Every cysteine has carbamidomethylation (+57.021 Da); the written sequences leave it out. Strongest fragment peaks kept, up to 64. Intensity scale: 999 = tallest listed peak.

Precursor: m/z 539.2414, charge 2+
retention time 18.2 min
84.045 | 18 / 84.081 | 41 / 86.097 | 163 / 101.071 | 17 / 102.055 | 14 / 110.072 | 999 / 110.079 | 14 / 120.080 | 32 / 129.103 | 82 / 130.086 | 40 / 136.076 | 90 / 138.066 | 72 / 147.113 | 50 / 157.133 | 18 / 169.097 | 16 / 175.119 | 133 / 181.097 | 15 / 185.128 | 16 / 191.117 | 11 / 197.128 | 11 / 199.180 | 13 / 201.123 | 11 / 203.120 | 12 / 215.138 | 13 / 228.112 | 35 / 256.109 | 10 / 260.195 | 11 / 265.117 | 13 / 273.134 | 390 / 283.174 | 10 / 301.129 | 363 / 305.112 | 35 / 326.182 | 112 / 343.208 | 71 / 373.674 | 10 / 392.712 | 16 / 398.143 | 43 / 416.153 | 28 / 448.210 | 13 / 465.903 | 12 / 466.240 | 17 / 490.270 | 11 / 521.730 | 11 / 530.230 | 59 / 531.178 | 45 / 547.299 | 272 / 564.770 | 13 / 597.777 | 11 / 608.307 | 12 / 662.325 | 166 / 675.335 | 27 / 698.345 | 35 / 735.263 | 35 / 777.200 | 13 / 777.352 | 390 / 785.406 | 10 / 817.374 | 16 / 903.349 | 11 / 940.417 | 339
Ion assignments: 175.119 is y1 +R; 343.208 is y3 +PA; 490.270 is y4 +F; 547.299 is y5 +G; 662.325 is y6 +D; 777.352 is y7 +D; 940.417 is y8 +Y; 301.129 is b2 +HY; 416.153 is b3 +D; 531.178 is b4 +D; 735.263 is b6 +GF; 326.182 is y3-NH3; 398.143 is b3-H2O; 273.134 is a2; 530.230 is precursor-H2O(2+); 169.097 is internal PA; 110.072 is imm. H; 120.080 is imm. F; 136.076 is imm. Y
Assignment: HYDDGFPAR, probability 0.99
PTMs: none | Chemical formula: C48H64N14O15 | Mass error: +0.6 ppm | Intensity explained: 79% | Species: Psylliodes chrysocephalus

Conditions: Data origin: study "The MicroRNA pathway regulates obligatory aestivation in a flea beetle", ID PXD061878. The sample was sourced from Psylliodes chrysocephalus. Recorded for this sample: material: whole body, adult females (pool of 4). Protease for the digest: trypsin. Fragmentation was carried out by HCD, with Q Exactive as the instrument.